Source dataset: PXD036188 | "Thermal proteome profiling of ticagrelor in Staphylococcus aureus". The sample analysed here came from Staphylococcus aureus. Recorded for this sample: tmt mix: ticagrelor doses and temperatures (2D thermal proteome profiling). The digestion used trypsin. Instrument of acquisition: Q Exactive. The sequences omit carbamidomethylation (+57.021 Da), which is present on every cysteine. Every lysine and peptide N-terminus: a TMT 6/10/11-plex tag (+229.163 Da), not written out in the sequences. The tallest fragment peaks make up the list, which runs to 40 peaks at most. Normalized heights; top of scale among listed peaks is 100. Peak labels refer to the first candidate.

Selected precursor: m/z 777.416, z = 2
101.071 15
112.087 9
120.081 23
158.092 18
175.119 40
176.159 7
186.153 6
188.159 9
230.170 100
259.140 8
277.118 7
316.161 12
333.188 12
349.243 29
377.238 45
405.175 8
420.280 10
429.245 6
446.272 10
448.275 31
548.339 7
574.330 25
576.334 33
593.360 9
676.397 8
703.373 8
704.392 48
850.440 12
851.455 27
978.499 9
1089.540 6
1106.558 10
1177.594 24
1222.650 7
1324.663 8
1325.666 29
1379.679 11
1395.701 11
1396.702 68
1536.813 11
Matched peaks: immonium Q (101.07), immonium R-NH3 (112.09), immonium F (120.08), y_1-NH3 (158.09), y_1 (175.12), tag ion (230.17), y_2-NH3 (259.14), internal-FE (277.12), y_3-NH3 (316.16), y_3 (333.19), a_1 (349.24), b_1 (377.24), internal-QFE (405.18), a_2 (420.28), y_4-NH3 (429.25), y_4 (446.27), b_2 (448.28), a_3 (548.34), y_5 (574.33), b_3 (576.33), a_4 (676.40), y_6 (703.37), b_4 (704.39), y_7 (850.44), b_5 (851.46), y_8 (978.50), y_9-NH3 (1089.54), y_9 (1106.56), y_10 (1177.59)
Proposed peptide: FAQQFEQLGTR, probability 99%
Mods: only the fixed ones
Formula: C67[13C]4H109N18[15N]O20
Share of listed intensity explained: 77%
Protein: Epimerase family protein SAV0769 (SAV0769, Q99VK8)
Protein's organism: Staphylococcus aureus
Measured neutral mass: 1552.817 Da
Stretches of unproven order: G9-T10